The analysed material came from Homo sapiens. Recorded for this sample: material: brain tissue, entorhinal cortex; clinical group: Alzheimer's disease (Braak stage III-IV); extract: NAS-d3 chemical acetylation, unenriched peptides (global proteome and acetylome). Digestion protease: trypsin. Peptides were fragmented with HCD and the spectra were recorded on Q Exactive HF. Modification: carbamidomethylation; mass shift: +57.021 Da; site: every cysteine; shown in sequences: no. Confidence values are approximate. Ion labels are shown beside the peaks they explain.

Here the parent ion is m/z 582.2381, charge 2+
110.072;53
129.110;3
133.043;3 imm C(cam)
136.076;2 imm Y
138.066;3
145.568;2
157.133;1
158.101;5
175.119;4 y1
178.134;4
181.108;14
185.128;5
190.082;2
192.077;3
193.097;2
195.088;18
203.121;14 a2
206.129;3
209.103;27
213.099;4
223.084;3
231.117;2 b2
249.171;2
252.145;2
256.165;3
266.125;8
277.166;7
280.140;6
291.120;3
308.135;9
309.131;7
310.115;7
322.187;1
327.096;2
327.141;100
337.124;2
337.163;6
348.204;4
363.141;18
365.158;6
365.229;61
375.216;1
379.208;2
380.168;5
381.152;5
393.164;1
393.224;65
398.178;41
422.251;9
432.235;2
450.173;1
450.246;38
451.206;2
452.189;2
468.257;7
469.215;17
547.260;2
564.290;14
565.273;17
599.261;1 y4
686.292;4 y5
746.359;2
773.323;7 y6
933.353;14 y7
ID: MVCSSTCYR
Chance of being right: 90%
Modifications: only the fixed ones
Calculated mass: 1162.4569 Da
Error: +4.0 ppm
Explained intensity: 8%
Cleavages seen: 5 of 8
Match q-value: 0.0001
From protein: Serine--tRNA ligase, mitochondrial (SARS2, Q9NP81)
Species: Homo sapiens
Stretches of unproven order: M1-V2, T6-Y8